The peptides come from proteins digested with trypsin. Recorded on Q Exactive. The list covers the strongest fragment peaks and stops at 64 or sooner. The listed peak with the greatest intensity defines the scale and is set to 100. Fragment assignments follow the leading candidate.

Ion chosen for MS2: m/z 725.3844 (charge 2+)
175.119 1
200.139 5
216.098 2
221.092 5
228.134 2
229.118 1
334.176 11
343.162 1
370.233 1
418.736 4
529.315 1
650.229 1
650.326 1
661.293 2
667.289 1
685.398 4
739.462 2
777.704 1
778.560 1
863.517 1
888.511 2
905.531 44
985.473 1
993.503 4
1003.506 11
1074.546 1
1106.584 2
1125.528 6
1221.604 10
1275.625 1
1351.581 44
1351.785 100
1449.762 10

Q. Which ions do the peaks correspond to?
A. y1 = 175.119, y4 = 529.315, y6 = 739.462, y6++ = 370.233, y8 = 1003.506, b2 = 221.092, b3 = 334.176, y8-H3PO4 = 905.531, precursor = 1449.762

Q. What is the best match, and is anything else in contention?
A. GYLIPS[+79.9663]PLPTRR (prob. 99%)

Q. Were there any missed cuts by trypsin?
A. The missed-cleavage count is 1, with no cut after R11.

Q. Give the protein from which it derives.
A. Calcium-regulated heat stable protein 1-like isoform X1 (LOC113043044, A0A6P6JC00, Carassius auratus), residues 79 to 90.

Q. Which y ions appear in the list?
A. y1, y4, y6 and y8.

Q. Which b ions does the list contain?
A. b2 and b3.